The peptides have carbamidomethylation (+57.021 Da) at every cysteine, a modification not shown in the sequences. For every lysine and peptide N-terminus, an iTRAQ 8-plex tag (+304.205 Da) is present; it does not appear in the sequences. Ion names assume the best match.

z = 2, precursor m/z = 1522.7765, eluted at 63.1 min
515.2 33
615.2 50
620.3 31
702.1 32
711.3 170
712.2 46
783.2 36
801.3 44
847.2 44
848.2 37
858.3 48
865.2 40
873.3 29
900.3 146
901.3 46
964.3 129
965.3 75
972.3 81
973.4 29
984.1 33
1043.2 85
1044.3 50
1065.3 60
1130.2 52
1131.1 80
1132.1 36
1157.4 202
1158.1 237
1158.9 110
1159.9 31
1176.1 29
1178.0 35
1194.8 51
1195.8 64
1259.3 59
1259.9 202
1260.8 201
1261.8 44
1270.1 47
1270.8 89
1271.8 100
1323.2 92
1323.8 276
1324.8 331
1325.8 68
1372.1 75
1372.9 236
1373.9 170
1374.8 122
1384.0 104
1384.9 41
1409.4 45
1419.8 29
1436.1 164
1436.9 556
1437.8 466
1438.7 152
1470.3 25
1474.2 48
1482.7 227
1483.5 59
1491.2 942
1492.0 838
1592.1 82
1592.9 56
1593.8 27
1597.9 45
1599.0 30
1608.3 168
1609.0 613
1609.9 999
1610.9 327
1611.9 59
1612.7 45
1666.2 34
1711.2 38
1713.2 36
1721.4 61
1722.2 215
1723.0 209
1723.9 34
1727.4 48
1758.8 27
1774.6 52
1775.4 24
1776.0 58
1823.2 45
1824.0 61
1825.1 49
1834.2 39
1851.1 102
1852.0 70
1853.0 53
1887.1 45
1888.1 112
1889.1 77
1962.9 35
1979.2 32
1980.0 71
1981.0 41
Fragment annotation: y14 (1609.0) | b9 (1436.9) | b9 M+1 (1437.8) | b8 (1323.8) | y15 (1722.2) | y15 M+1 (1723.0) | y10 (1157.4) | y6 (711.3) | b13 (1888.1) | y12 (1384.0) | y16 (1851.1) | y11 (1270.8) | b13 M+1 (1889.1) | y16 M+1 (1852.0) | b7 (1194.8) | b2 (615.2) | y6 M+1 (712.2) | y12 M+1 (1384.9) | y4 (515.2)
Peptide: M[Oxidation]YSYVTEELPQLINANFPVDPQR (high)
Modifications: oxidation on M1; Chemical formula: C130[13C]7H210N33[15N]O42S; Monoisotopic mass: 3043.5268 Da; Precursor error: +3.8 ppm; Cleavages seen: 9 of 22; Observed mass: 3043.538 Da

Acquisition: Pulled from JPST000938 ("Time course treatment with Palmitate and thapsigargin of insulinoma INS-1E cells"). The biological material was derived from Rattus rattus. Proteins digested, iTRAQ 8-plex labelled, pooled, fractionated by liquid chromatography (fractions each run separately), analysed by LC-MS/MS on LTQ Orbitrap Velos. Recorded for this sample: material: INS-1E insulinoma cells; strain: INS-1E. Enzyme: trypsin. Note that the data were acquired on LTQ Orbitrap Velos with CID fragmentation. Fragment m/z values are accurate only to about 0.5.